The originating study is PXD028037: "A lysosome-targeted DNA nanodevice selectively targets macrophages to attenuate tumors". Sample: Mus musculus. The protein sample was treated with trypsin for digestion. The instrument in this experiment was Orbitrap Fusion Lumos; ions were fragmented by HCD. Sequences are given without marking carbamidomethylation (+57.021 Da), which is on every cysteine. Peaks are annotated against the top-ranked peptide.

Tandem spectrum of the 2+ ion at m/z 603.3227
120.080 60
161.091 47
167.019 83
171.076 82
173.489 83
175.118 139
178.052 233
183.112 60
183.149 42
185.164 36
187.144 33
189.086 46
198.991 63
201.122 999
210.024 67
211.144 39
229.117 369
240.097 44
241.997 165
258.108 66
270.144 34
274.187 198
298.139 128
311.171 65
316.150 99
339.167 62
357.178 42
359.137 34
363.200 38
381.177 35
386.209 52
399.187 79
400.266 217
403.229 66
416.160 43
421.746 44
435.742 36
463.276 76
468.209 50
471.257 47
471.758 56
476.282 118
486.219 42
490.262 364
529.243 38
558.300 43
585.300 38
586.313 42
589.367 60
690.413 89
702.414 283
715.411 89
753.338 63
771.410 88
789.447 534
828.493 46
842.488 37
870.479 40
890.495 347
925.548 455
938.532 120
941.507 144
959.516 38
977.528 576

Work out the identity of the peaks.
175.118 y1 +R, 274.187 y2 +V, 403.229 y3 +E, 490.262 y4 +S, 702.414 y6 +VL, 789.447 y7 +S, 890.495 y8 +T, 977.528 y9 +S, 229.117 b2 +DL, 316.150 b3 +S, 586.313 y5-NH3, 959.516 y9-H2O, 298.139 b3-H2O, 399.187 b4-H2O, 486.219 b5-H2O, 201.122 a2, 161.091 internal ST-CO, 171.076 internal ST-H2O, 189.086 internal ST

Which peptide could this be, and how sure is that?
DLSTSVLSEVR
Confidence in the match: very high
Likely interfering peptide: RKGTDVNVFTTILTSR, 3+, precursor 603.34. Ions: 363.200 y3, 476.282 y4, 558.300 b5, 589.367 y5, 690.413 y6, 771.410 b7, 870.479 b8, 938.532 y8